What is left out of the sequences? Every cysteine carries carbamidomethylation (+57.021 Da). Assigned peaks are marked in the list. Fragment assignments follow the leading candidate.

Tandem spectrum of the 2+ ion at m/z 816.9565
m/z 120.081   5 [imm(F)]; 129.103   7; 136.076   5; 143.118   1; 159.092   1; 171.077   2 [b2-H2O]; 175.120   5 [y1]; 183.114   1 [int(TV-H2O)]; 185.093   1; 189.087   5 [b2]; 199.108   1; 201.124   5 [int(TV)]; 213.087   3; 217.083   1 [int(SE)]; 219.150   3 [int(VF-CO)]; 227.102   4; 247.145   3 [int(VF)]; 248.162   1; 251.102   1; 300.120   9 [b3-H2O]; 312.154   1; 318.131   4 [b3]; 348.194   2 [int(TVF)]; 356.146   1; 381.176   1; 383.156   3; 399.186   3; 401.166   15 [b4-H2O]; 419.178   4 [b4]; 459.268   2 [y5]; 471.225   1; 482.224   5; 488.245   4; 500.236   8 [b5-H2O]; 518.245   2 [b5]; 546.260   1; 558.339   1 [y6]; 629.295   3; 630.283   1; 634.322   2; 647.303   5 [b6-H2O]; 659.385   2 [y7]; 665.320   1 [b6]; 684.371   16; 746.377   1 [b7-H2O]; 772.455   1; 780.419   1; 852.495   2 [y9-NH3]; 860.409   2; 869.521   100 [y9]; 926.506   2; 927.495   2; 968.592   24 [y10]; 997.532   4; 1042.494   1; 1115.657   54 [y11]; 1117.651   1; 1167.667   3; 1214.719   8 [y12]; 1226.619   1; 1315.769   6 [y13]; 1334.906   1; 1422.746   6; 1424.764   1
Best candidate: TSETVFVPLTVGGGIR
P(correct): 90%
Modifications: none
Source protein: Imidazole glycerol phosphate synthase hisHF (BJF96_g7020, A0A2J8CUR8)
Protein's organism: Verticillium dahliae

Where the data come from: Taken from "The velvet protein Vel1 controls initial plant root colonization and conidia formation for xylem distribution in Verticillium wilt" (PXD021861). Species sampled: Verticillium dahliae JR2. Recorded for this sample: strain: JR2; material: mycelium; medium: potato dextrose medium; time: 72 h growth; extract: GFP-Trap affinity pull-down. The enzyme used for digestion was trypsin. Instrument for these spectra: Q Exactive HF. Fragments with a clear isotope pattern were recalculated as singly charged ions.